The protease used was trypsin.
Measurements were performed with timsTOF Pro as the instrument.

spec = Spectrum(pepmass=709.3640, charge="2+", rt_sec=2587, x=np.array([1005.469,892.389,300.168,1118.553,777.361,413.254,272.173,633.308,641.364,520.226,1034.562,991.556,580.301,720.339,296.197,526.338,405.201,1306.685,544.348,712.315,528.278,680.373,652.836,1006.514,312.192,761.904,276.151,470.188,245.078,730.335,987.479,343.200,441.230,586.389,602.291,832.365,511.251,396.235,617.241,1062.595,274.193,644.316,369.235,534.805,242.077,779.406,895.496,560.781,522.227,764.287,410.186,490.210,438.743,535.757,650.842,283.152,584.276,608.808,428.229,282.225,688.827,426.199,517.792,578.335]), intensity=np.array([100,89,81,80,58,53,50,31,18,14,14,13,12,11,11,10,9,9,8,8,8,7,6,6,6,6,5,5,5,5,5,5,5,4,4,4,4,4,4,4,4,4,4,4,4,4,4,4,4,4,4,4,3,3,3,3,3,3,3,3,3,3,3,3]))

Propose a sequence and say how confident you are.
LWLLDGSLDEEK [confident, 99%]

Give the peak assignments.
245.078	int(DE)
272.173	a2+
276.151	y2+
300.168	b2+
405.201	y3+
413.254	b3+
520.226	y4+
526.338	b4+
528.278	int(WLLD)
633.308	y5+
641.364	b5+
680.373	b6-H2O+
720.339	y6+
777.361	y7+
892.389	y8+
1005.469	y9+
1118.553	y10+

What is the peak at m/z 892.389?
m/z 892.389 is assigned as y8+, that is, the last 8 residues (DGSLDEEK), charge 1+.